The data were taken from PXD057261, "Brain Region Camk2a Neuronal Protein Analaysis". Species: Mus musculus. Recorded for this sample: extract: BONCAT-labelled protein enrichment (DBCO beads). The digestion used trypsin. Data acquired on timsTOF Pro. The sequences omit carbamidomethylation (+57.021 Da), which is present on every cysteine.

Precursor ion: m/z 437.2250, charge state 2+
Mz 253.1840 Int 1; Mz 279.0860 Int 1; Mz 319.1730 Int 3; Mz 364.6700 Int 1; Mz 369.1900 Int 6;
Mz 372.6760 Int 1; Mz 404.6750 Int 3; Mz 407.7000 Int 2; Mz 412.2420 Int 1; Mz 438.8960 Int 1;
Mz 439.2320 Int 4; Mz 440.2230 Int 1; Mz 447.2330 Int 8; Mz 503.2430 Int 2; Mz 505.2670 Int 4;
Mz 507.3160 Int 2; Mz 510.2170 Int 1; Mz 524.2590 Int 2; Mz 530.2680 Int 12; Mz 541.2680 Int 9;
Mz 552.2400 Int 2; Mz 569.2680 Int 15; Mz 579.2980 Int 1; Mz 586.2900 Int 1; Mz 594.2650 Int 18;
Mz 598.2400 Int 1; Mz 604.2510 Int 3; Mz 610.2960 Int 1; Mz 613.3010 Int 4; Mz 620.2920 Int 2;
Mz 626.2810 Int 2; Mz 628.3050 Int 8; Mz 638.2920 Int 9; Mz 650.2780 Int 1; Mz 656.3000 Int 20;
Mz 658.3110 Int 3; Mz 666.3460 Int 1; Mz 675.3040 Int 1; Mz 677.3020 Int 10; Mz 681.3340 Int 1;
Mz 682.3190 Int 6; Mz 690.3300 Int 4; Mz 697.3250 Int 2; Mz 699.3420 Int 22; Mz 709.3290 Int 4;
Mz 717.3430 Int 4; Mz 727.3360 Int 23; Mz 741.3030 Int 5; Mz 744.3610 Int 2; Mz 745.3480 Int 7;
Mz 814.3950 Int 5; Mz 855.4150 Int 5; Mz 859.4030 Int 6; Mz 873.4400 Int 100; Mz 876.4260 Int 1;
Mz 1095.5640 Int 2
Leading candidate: RPDAESAK (confidence 0.99)
Mods: none
Theoretical neutral mass: 872.4352 Da
Precursor error: +0.3 ppm
Intensity explained: 60%
Bond coverage: 7 of 7
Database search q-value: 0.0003
Protein's organism: Mus musculus
Observed mass: 872.435 Da
Matched peaks: 873.4400 parent | 727.3360 b7 | 699.3420 y7-18 | 656.3000 b6 | 569.2680 b5 | 638.2920 b6-18 | 628.3050 a6 | 369.1900 b3 | 717.3430 y7 | 709.3290 b7-18 | 505.2670 y5 | 552.2400 b5-17 | 620.2920 y6 | 440.2230 b4